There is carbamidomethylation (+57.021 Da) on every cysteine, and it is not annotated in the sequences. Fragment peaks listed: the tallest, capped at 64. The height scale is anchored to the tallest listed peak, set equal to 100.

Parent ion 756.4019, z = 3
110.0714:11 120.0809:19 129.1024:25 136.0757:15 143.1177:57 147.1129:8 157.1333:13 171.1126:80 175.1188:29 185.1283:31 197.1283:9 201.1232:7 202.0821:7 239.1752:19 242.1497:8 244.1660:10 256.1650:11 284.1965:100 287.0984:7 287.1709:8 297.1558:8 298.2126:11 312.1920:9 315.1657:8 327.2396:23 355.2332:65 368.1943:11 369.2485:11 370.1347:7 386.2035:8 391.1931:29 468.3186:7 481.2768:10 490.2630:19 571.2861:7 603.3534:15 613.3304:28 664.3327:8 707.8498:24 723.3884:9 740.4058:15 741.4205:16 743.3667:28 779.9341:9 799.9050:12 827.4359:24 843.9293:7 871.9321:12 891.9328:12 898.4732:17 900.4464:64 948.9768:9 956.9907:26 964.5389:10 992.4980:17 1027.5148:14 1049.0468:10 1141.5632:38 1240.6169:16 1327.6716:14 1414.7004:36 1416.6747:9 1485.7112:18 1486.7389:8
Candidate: AVLALGGSLASSVNEASHLVTDR (0.99)
Modifications: none | Bond coverage: 19 of 22 | Organism: Mus musculus | Neutral mass: 2266.184 Da
Annotation: 110.07 is imm H | 143.12 is a2 | 157.13 is internal LA-CO | 171.11 is b2 | 175.12 is y1 | 185.13 is internal LA | 201.12 is internal SL | 202.08 is internal GGS | 242.15 is internal ALG | 284.20 is b3 | 298.21 is internal LAL | 315.17 is internal LGGS | 327.24 is a4 | 355.23 is b4 | 391.19 is y3 | 468.32 is b5 | 490.26 is y4 | 571.29 is y10++ | 603.35 is y5 | 664.33 is y12++ | 707.85 is y13++ | 723.39 is y6-NH3 | 740.41 is y6 | 743.37 is y14++ | 799.91 is y15++ | 827.44 is y7 | 871.93 is y17++ | 891.93 is y18-NH3++ | 898.47 is y8 | 900.45 is y18++ | 956.99 is y19++ | 992.50 is y20++ | 1027.51 is y9 | 1049.05 is y21++ | 1141.56 is y10 | 1240.62 is y11 | 1327.67 is y12 | 1414.70 is y13 | 1485.71 is y14

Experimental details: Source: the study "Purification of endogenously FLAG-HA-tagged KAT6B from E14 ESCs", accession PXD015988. Species: Mus musculus. Sample conditions: strain: E14 embryonic stem cells; material: nuclear extract; genotype: endogenous N-terminal FLAG-HA-tagged Kat6b; treatment: FLAG affinity purification, bait KAT6B; extract: anti-FLAG pull-down eluate, in-gel trypsin digest. Digestion was done with trypsin. Which instrument and fragmentation? Orbitrap Fusion Lumos and HCD.